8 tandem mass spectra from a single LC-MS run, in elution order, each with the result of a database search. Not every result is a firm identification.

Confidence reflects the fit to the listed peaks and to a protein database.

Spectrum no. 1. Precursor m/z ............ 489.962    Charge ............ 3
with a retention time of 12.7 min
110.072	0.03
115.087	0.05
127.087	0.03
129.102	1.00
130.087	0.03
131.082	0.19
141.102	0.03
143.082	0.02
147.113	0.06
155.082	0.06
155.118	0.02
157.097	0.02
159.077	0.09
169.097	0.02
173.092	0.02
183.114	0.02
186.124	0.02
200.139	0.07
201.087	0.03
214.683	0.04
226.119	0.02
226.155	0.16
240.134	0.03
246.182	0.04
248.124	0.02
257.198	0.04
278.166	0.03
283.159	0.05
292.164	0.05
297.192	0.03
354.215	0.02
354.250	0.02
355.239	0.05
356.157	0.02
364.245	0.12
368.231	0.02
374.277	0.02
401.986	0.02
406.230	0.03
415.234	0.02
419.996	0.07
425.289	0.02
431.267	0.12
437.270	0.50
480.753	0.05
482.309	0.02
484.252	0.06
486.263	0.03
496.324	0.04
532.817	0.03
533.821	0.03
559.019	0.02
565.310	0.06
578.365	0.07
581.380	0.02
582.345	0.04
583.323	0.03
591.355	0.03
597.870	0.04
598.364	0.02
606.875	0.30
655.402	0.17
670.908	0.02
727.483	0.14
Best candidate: SAPGGGSKVPQKKVK - 99%
Elemental formula: C64H114N20O19
Calculated monoisotopic mass: 1466.8569 Da
From protein: Nucleophosmin (NPM1, P06748)
Location: 143-157
Neutral mass: 1466.864 Da
Annotated peaks:
110.072	0.03 [?]
115.087	0.05 [?]
127.087	0.03 [?]
129.102	1.00 [y1-18]
130.087	0.03 [y1-17]
131.082	0.19 [a2]
141.102	0.03 [?]
143.082	0.02 [?]
147.113	0.06 [y1]
155.082	0.06 [?]
155.118	0.02 [?]
157.097	0.02 [?]
159.077	0.09 [b2]
169.097	0.02 [?]
173.092	0.02 [?]
183.114	0.02 [?]
186.124	0.02 [?]
200.139	0.07 [?]
201.087	0.03 [?]
214.683	0.04 [?]
226.119	0.02 [internal-APG]
226.155	0.16 [?]
240.134	0.03 [?]
246.182	0.04 [y2]
248.124	0.02 [?]
257.198	0.04 [?]
278.166	0.03 [?]
283.159	0.05 [?]
292.164	0.05 [?]
297.192	0.03 [?]
354.215	0.02 [internal-PQK]
354.250	0.02 [?]
355.239	0.05 [?]
356.157	0.02 [internal-PGGGS]
364.245	0.12 [y6^2]
368.231	0.02 [?]
374.277	0.02 [y3]
401.986	0.02 [?]
406.230	0.03 [?]
415.234	0.02 [?]
419.996	0.07 [?]
425.289	0.02 [?]
431.267	0.12 [?]
437.270	0.50 [y13^3]
480.753	0.05 [?]
482.309	0.02 [internal-PQKK]
484.252	0.06 [internal-PGGGSK]
486.263	0.03 [?]
496.324	0.04 [?]
532.817	0.03 [?]
533.821	0.03 [?]
559.019	0.02 [?]
565.310	0.06 [?]
578.365	0.07 [y11^2]
581.380	0.02 [internal-PQKKV]
582.345	0.04 [?]
583.323	0.03 [?]
591.355	0.03 [?]
597.870	0.04 [y12-18^2]
598.364	0.02 [y12-17^2]
606.875	0.30 [y12^2]
655.402	0.17 [y13^2]
670.908	0.02 [?]
727.483	0.14 [y6]

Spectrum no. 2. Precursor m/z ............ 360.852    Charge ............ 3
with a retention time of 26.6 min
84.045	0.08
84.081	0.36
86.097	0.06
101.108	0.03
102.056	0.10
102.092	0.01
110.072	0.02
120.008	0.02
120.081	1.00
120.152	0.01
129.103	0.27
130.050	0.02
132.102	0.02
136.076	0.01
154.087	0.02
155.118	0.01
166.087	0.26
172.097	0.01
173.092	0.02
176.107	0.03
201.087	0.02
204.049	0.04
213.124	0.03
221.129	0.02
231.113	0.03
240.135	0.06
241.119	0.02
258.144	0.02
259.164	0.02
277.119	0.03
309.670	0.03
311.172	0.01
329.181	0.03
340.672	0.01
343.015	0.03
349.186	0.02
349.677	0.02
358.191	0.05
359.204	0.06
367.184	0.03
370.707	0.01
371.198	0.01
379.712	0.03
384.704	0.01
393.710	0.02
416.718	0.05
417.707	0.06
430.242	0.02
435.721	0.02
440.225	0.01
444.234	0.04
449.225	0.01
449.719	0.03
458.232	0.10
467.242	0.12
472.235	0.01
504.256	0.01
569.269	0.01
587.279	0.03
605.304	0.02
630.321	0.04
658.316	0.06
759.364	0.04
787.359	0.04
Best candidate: KEAETRAEF - 98%
Elemental formula: C46H73N13O17
Calculated monoisotopic mass: 1079.5247 Da
Neutral mass: 1079.534 Da
Annotated peaks:
84.045	0.08 [imm. E-18]
84.081	0.36 [imm. K-17]
86.097	0.06 [?]
101.108	0.03 [a1]
102.056	0.10 [imm. E]
102.092	0.01 [?]
110.072	0.02 [?]
120.008	0.02 [?]
120.081	1.00 [imm. F]
120.152	0.01 [?]
129.103	0.27 [?]
130.050	0.02 [?]
132.102	0.02 [?]
136.076	0.01 [?]
154.087	0.02 [?]
155.118	0.01 [?]
166.087	0.26 [y1]
172.097	0.01 [?]
173.092	0.02 [internal-EA-28]
176.107	0.03 [?]
201.087	0.02 [internal-EA]
204.049	0.04 [?]
213.124	0.03 [?]
221.129	0.02 [?]
231.113	0.03 [?]
240.135	0.06 [b2-18]
241.119	0.02 [b2-17]
258.144	0.02 [b2]
259.164	0.02 [?]
277.119	0.03 [y2-18]
309.670	0.03 [?]
311.172	0.01 [b3-18]
329.181	0.03 [b3]
340.672	0.01 [?]
343.015	0.03 [?]
349.186	0.02 [b6-18^2]
349.677	0.02 [b6-17^2]
358.191	0.05 [b6^2]
359.204	0.06 [?]
367.184	0.03 [?]
370.707	0.01 [?]
371.198	0.01 [?]
379.712	0.03 [?]
384.704	0.01 [b7-18^2]
393.710	0.02 [b7^2]
416.718	0.05 [?]
417.707	0.06 [?]
430.242	0.02 [?]
435.721	0.02 [?]
440.225	0.01 [?]
444.234	0.04 [?]
449.225	0.01 [b8-18^2]
449.719	0.03 [b8-17^2]
458.232	0.10 [b4]
467.242	0.12 [?]
472.235	0.01 [?]
504.256	0.01 [y4-18]
569.269	0.01 [?]
587.279	0.03 [?]
605.304	0.02 [y5-18]
630.321	0.04 [?]
658.316	0.06 [?]
759.364	0.04 [?]
787.359	0.04 [?]

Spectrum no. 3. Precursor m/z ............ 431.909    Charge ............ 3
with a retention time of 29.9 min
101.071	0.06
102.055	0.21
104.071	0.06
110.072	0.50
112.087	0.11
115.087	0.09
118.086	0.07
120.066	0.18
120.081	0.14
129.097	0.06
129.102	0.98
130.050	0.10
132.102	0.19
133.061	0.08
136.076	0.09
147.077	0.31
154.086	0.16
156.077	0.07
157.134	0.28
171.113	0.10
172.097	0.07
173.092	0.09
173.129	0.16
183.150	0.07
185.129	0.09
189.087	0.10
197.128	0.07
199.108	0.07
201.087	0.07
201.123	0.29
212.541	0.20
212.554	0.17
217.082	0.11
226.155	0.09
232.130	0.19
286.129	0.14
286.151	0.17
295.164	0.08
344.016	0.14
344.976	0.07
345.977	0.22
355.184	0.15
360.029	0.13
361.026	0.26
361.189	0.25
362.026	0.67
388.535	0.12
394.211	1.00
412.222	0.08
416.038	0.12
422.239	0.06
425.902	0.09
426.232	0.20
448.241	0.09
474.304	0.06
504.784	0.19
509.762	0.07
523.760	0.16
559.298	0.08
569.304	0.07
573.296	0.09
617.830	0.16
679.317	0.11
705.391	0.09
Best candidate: REFRSGSSRVL - 85%
Elemental formula: C54H92N20O17
Calculated monoisotopic mass: 1292.6949 Da
Neutral mass: 1292.705 Da
Annotated peaks:
101.071	0.06 [?]
102.055	0.21 [imm. E]
104.071	0.06 [?]
110.072	0.50 [?]
112.087	0.11 [imm. R-17]
115.087	0.09 [?]
118.086	0.07 [?]
120.066	0.18 [?]
120.081	0.14 [imm. F]
129.097	0.06 [?]
129.102	0.98 [?]
130.050	0.10 [?]
132.102	0.19 [y1]
133.061	0.08 [?]
136.076	0.09 [?]
147.077	0.31 [?]
154.086	0.16 [?]
156.077	0.07 [?]
157.134	0.28 [?]
171.113	0.10 [?]
172.097	0.07 [?]
173.092	0.09 [?]
173.129	0.16 [?]
183.150	0.07 [?]
185.129	0.09 [?]
189.087	0.10 [?]
197.128	0.07 [?]
199.108	0.07 [?]
201.087	0.07 [?]
201.123	0.29 [?]
212.541	0.20 [?]
212.554	0.17 [?]
217.082	0.11 [?]
226.155	0.09 [?]
232.130	0.19 [?]
286.129	0.14 [?]
286.151	0.17 [b2]
295.164	0.08 [b4^2]
344.016	0.14 [?]
344.976	0.07 [?]
345.977	0.22 [?]
355.184	0.15 [?]
360.029	0.13 [?]
361.026	0.26 [?]
361.189	0.25 [?]
362.026	0.67 [?]
388.535	0.12 [?]
394.211	1.00 [?]
412.222	0.08 [?]
416.038	0.12 [?]
422.239	0.06 [?]
425.902	0.09 [prec-18^3]
426.232	0.20 [prec-17^3]
448.241	0.09 [?]
474.304	0.06 [y4]
504.784	0.19 [y9^2]
509.762	0.07 [?]
523.760	0.16 [b9-17^2]
559.298	0.08 [?]
569.304	0.07 [y10^2]
573.296	0.09 [b10-17^2]
617.830	0.16 [?]
679.317	0.11 [?]
705.391	0.09 [y7]

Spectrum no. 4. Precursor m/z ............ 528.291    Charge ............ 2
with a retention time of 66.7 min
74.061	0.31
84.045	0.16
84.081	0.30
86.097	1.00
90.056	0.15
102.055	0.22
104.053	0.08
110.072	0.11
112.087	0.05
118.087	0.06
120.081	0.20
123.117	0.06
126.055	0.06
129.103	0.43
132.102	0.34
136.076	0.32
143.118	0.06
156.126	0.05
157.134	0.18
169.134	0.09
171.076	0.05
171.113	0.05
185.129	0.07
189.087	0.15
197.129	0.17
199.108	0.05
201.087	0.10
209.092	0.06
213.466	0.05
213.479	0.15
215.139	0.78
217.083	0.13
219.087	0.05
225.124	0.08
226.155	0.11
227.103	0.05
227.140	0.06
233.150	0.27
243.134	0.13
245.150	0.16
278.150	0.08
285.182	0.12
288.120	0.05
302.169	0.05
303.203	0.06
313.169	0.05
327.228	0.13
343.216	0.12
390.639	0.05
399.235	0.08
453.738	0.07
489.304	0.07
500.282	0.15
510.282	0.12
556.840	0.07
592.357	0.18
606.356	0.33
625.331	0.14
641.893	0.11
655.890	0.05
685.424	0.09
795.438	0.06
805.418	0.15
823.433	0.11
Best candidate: no confident match
Neutral mass: 1054.567 Da

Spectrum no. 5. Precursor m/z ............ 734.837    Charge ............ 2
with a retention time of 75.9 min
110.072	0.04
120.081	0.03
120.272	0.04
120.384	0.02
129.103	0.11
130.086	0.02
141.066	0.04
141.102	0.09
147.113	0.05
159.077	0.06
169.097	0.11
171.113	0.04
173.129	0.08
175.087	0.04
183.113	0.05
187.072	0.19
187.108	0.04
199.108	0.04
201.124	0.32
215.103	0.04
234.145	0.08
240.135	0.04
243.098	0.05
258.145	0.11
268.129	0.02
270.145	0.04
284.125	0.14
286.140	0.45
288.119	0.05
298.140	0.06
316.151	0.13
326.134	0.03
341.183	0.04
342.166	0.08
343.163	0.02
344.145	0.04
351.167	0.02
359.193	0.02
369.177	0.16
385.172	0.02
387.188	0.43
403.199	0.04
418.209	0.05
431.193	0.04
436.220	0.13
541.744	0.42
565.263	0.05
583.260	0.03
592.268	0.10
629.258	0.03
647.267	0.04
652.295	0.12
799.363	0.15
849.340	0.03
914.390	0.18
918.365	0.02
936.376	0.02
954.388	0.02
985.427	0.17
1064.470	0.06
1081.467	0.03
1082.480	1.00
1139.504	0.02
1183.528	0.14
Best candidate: unknown
Neutral mass: 1467.659 Da

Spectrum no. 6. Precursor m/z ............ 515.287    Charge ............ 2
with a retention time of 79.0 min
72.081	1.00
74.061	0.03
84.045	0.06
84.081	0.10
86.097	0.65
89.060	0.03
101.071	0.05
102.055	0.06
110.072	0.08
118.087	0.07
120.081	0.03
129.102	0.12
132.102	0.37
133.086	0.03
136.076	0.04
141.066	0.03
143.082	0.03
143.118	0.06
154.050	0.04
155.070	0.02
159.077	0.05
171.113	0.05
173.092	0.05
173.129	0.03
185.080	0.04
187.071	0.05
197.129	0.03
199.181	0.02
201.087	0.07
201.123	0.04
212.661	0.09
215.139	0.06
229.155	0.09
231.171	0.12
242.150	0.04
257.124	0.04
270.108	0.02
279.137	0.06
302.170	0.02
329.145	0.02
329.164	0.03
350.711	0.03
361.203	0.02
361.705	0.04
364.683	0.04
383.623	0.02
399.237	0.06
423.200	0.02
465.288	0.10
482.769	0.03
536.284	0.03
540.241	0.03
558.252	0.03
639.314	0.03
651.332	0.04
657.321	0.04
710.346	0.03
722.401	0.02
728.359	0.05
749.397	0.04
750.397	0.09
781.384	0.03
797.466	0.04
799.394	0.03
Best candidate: AEQQTVAAVL - 95%
Elemental formula: C44H76N12O16
Calculated monoisotopic mass: 1028.5502 Da
From protein: Multifunctional protein CAD (CAD, P27708)
Location: 1591-1600
Neutral mass: 1028.559 Da
Annotated peaks:
72.081	1.00 [imm. V]
74.061	0.03 [imm. T]
84.045	0.06 [imm. E-18]
84.081	0.10 [?]
86.097	0.65 [imm. L/I]
89.060	0.03 [?]
101.071	0.05 [imm. Q]
102.055	0.06 [imm. E]
110.072	0.08 [?]
118.087	0.07 [?]
120.081	0.03 [?]
129.102	0.12 [?]
132.102	0.37 [y1]
133.086	0.03 [?]
136.076	0.04 [?]
141.066	0.03 [?]
143.082	0.03 [internal-AA]
143.118	0.06 [internal-VA-28]
154.050	0.04 [?]
155.070	0.02 [?]
159.077	0.05 [?]
171.113	0.05 [internal-VA]
173.092	0.05 [a2]
173.129	0.03 [internal-TV-28]
185.080	0.04 [?]
187.071	0.05 [?]
197.129	0.03 [?]
199.181	0.02 [?]
201.087	0.07 [b2]
201.123	0.04 [internal-TV]
212.661	0.09 [?]
215.139	0.06 [?]
229.155	0.09 [?]
231.171	0.12 [y2]
242.150	0.04 [internal-VAA]
257.124	0.04 [internal-QQ]
270.108	0.02 [?]
279.137	0.06 [?]
302.170	0.02 [?]
329.145	0.02 [b3]
329.164	0.03 [?]
350.711	0.03 [?]
361.203	0.02 [?]
361.705	0.04 [?]
364.683	0.04 [?]
383.623	0.02 [?]
399.237	0.06 [?]
423.200	0.02 [?]
465.288	0.10 [?]
482.769	0.03 [?]
536.284	0.03 [?]
540.241	0.03 [b5-18]
558.252	0.03 [b5]
639.314	0.03 [b6-18]
651.332	0.04 [?]
657.321	0.04 [b6]
710.346	0.03 [b7-18]
722.401	0.02 [?]
728.359	0.05 [b7]
749.397	0.04 [?]
750.397	0.09 [?]
781.384	0.03 [b8-18]
797.466	0.04 [?]
799.394	0.03 [b8]

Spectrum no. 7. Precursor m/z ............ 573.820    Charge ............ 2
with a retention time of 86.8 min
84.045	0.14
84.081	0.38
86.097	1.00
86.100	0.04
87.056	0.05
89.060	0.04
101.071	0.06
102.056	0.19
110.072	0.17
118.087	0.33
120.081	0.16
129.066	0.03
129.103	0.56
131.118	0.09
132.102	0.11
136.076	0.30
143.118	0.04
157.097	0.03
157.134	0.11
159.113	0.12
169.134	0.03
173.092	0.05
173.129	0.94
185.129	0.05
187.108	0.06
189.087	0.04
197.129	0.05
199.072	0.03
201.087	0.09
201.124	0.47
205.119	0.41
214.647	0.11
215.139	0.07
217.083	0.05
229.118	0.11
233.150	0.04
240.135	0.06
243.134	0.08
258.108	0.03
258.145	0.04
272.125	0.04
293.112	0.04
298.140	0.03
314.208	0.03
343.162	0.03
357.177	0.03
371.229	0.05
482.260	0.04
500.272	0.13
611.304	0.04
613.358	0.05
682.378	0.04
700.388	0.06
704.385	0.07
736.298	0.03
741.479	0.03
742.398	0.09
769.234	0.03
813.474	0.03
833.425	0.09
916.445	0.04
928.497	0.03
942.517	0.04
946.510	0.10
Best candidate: SLLEKELESV - 98%
Elemental formula: C50H87N11O19
Calculated monoisotopic mass: 1145.6180 Da
From protein: Developmentally-regulated GTP-binding protein 2 (DRG2, P55039)
Location: 157-166
Neutral mass: 1145.625 Da
Annotated peaks:
84.045	0.14 [imm. E-18]
84.081	0.38 [imm. K-17]
86.097	1.00 [imm. L/I]
86.100	0.04 [?]
87.056	0.05 [?]
89.060	0.04 [?]
101.071	0.06 [?]
102.056	0.19 [imm. E]
110.072	0.17 [?]
118.087	0.33 [y1]
120.081	0.16 [?]
129.066	0.03 [?]
129.103	0.56 [?]
131.118	0.09 [?]
132.102	0.11 [?]
136.076	0.30 [?]
143.118	0.04 [?]
157.097	0.03 [?]
157.134	0.11 [?]
159.113	0.12 [?]
169.134	0.03 [?]
173.092	0.05 [?]
173.129	0.94 [a2]
185.129	0.05 [?]
187.108	0.06 [y2-18]
189.087	0.04 [internal-ES-28]
197.129	0.05 [?]
199.072	0.03 [internal-ES-18]
201.087	0.09 [?]
201.124	0.47 [b2]
205.119	0.41 [y2]
214.647	0.11 [?]
215.139	0.07 [internal-LE-28]
217.083	0.05 [internal-ES]
229.118	0.11 [?]
233.150	0.04 [?]
240.135	0.06 [internal-EK-18]
243.134	0.08 [internal-LE]
258.108	0.03 [?]
258.145	0.04 [internal-EK]
272.125	0.04 [?]
293.112	0.04 [?]
298.140	0.03 [?]
314.208	0.03 [b3]
343.162	0.03 [?]
357.177	0.03 [?]
371.229	0.05 [internal-LEK]
482.260	0.04 [?]
500.272	0.13 [internal-LEKE]
611.304	0.04 [?]
613.358	0.05 [?]
682.378	0.04 [b6-18]
700.388	0.06 [b6]
704.385	0.07 [y6]
736.298	0.03 [?]
741.479	0.03 [?]
742.398	0.09 [?]
769.234	0.03 [?]
813.474	0.03 [b7]
833.425	0.09 [y7]
916.445	0.04 [?]
928.497	0.03 [y8-18]
942.517	0.04 [b8]
946.510	0.10 [y8]

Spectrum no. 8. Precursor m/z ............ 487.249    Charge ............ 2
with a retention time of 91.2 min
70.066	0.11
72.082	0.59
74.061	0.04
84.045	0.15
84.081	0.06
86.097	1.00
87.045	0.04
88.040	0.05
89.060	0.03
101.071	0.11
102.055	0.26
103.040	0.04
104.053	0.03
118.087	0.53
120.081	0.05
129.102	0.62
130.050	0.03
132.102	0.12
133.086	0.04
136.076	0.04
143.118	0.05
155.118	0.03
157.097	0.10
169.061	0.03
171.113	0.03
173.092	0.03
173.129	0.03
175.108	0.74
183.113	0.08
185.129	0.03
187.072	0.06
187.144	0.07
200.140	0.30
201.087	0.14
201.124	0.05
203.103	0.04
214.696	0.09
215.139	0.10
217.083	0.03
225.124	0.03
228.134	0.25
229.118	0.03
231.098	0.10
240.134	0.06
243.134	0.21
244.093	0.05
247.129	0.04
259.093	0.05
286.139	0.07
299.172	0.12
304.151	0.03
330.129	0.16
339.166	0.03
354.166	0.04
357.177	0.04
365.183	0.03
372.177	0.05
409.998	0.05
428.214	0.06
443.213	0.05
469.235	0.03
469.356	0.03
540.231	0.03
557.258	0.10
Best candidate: NLAEELEGV - 98%
Elemental formula: C41H68N10O17
Calculated monoisotopic mass: 972.4764 Da
From protein: Nestin (NES, P48681)
Location: 83-91
Neutral mass: 972.483 Da
Annotated peaks:
70.066	0.11 [?]
72.082	0.59 [imm. V]
74.061	0.04 [?]
84.045	0.15 [imm. E-18]
84.081	0.06 [?]
86.097	1.00 [imm. L/I]
87.045	0.04 [?]
88.040	0.05 [?]
89.060	0.03 [?]
101.071	0.11 [?]
102.055	0.26 [imm. E]
103.040	0.04 [?]
104.053	0.03 [?]
118.087	0.53 [y1]
120.081	0.05 [?]
129.102	0.62 [?]
130.050	0.03 [?]
132.102	0.12 [?]
133.086	0.04 [?]
136.076	0.04 [?]
143.118	0.05 [?]
155.118	0.03 [?]
157.097	0.10 [y2-18]
169.061	0.03 [internal-EG-18]
171.113	0.03 [?]
173.092	0.03 [internal-AE-28]
173.129	0.03 [?]
175.108	0.74 [y2]
183.113	0.08 [?]
185.129	0.03 [internal-LA]
187.072	0.06 [internal-EG]
187.144	0.07 [?]
200.140	0.30 [a2]
201.087	0.14 [internal-AE]
201.124	0.05 [?]
203.103	0.04 [?]
214.696	0.09 [?]
215.139	0.10 [internal-EL-28]
217.083	0.03 [?]
225.124	0.03 [internal-EL-18]
228.134	0.25 [b2]
229.118	0.03 [?]
231.098	0.10 [internal-EE-28]
240.134	0.06 [?]
243.134	0.21 [internal-EL]
244.093	0.05 [?]
247.129	0.04 [?]
259.093	0.05 [internal-EE]
286.139	0.07 [y3-18]
299.172	0.12 [b3]
304.151	0.03 [y3]
330.129	0.16 [internal-AEE]
339.166	0.03 [?]
354.166	0.04 [internal-EEL-18]
357.177	0.04 [?]
365.183	0.03 [?]
372.177	0.05 [internal-EEL]
409.998	0.05 [?]
428.214	0.06 [b4]
443.213	0.05 [internal-LAEE]
469.235	0.03 [?]
469.356	0.03 [?]
540.231	0.03 [b5-17]
557.258	0.10 [b5]

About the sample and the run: Material from Homo sapiens was analysed. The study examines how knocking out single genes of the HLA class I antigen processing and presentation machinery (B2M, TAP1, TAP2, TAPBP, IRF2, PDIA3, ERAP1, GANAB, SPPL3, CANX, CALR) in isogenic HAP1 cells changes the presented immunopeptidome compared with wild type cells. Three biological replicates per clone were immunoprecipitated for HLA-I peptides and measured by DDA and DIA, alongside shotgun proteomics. Sample details: strain: HAP1; material: cultured cells; extract: HLA class I immunopeptides (W6/32 immunoprecipitation). Protease digestion: not performed. The mass spectrometer used was Q Exactive HF, with HCD as the fragmentation method.